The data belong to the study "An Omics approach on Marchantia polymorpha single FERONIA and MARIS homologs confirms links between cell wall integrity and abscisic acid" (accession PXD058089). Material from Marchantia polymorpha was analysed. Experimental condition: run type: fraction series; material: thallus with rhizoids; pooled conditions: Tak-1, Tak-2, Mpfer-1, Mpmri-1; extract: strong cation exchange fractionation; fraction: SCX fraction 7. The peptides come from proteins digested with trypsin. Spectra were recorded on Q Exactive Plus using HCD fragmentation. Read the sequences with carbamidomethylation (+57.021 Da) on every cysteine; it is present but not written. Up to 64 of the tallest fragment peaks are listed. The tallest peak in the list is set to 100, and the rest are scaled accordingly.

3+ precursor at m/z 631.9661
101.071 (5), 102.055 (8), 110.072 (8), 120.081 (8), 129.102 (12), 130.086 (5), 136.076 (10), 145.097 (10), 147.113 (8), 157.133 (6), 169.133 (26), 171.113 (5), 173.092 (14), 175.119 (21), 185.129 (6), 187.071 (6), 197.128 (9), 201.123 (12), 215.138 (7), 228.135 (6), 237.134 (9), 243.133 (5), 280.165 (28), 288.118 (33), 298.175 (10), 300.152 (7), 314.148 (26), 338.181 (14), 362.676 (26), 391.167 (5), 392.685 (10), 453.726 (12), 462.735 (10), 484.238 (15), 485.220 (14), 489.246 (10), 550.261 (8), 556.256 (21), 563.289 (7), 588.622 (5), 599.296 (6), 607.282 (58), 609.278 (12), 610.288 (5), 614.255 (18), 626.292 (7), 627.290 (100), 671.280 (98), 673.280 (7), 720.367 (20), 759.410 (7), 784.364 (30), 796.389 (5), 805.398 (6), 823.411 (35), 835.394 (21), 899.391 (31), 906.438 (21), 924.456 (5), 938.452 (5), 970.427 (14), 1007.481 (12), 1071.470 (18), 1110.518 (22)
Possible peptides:
1) VHTM(+15.99)AAPVTADLGEM(+15.99)YR [99%]
Modified residues: oxidation on M4 and oxidation on M15 | Theoretical neutral mass: 1892.8761 Da | Precursor mass error: +0.2 ppm | Precursor neutral mass: 1892.876 Da
Fragment annotation:
mz,ion
175.119,y1 +R
614.255,y4 +EM(+15.99)Y
671.280,y5 +G
784.364,y6 +L
392.685,y6++
899.391,y7 +D
970.427,y8 +A
1071.470,y9 +T
237.134,b2 +VH
338.181,b3 +T
485.220,b4 +M(+15.99)
556.256,b5 +A
627.290,b6 +A
314.148,b6++
362.676,b7++ +P
823.411,b8 +V
924.456,b9 +T
462.735,b9++
1110.518,b11 +AD
550.261,y4-CH4SO
607.282,y5-CH4SO
720.367,y6-CH4SO
835.394,y7-CH4SO
1007.481,y9-CH4SO
563.289,b6-CH4SO
609.278,b6-H2O
759.410,b8-CH4SO
805.398,b8-H2O
906.438,b9-H2O
453.726,b9-H2O++
489.246,b10-H2O++
599.296,a6
626.292,parent-NH3+++
145.097,internal-TA-CO
169.133,internal-PV-CO
171.113,internal-LG
173.092,internal-TA
187.071,internal-AD
197.128,internal-PV
201.123,internal-VT
280.165,internal-PVT-H2O
288.118,internal-TAD
298.175,internal-PVT
300.152,internal-ADL
484.238,internal-PVTAD
102.055,immonium E
110.072,immonium H
136.076,immonium Y